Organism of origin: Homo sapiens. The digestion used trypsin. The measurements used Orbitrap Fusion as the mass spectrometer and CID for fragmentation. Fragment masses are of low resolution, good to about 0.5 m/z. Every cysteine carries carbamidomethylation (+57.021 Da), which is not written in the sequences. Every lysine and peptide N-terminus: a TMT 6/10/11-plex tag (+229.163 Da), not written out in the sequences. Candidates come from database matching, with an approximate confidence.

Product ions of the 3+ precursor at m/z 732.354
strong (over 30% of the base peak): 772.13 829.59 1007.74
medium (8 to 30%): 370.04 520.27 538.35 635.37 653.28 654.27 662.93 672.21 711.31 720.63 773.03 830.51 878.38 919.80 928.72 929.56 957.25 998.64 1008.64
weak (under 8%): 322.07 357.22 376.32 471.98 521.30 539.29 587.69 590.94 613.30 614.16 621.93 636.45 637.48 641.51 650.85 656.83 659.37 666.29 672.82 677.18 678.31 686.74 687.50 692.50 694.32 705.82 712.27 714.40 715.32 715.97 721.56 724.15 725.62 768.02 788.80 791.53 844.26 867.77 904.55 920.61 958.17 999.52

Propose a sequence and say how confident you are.
#1 FWEVISDEHGIDPTGTY (very strong, 99%)

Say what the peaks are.
y(5) 538.35
y(6) 653.28
b(3) 692.50
b(4) 791.53
b(5) 904.55
b(10)++ 715.32
b(11)++ 772.13
b(12)++ 829.59
b(13)++ 878.38
b(14)++ 928.72
b(15)++ 957.25
b(16)++ 1007.74
y(5)-H2O 520.27
y(6)-H2O 635.37
b(16)-H2O++ 998.64
y(5)-H2O isotope 521.30
y(5) isotope 539.29
y(6)-H2O isotope 636.45
y(6) isotope 654.27

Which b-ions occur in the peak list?
b3, b4, b5, b10, b11, b12, b13, b14, b15 and b16.

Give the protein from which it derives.
Tubulin beta-4A chain (TUBB4A, P04350), residues 20 to 36 (shared; other genes: 2).

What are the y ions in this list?
y5 and y6.